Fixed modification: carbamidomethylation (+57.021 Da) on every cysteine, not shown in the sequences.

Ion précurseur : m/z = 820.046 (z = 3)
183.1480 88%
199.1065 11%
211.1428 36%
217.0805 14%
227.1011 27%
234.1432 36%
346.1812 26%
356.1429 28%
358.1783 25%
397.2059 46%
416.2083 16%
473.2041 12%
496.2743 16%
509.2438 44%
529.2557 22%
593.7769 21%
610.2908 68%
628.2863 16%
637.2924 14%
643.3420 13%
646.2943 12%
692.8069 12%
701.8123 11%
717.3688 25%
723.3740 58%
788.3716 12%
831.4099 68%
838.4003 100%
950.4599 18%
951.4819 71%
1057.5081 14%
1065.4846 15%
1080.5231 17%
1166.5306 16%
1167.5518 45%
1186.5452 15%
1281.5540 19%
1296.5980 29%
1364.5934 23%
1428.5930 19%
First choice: K[Glutaryl]PGMFFNPEESELDLTYGNR
Confidence: 90%
Chemical formula: C109H160N26O37S | Calculated monoisotopic mass: 2457.1158 Da | Protein's organism: Homo sapiens | Observed mass: 2457.116 Da
Peaks accounted for:
838.4003: y7
951.4819: y8
610.2908: y5
723.3740: y6
397.2059: b3
1167.5518: y10
509.2438: y4
1296.5980: y11
356.1429: internal PEE
227.1011: internal PE
346.1812: y3
1080.5231: y9
217.0805: internal ES
199.1065: b3^2

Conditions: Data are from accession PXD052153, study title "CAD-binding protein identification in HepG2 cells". Organism: Homo sapiens. The study asks how CAD (trifunctional carbamoyl-phosphate synthase, aspartate transcarbamoylase, dihydroorotase) promotes cancer cell proliferation. FLAG-tagged CAD was affinity-purified from stably expressing HepG2 cells, and co-purifying proteins were identified by tandem mass spectrometry. Proteins were digested with trypsin. The measurements used Q Exactive as the mass spectrometer and HCD for fragmentation.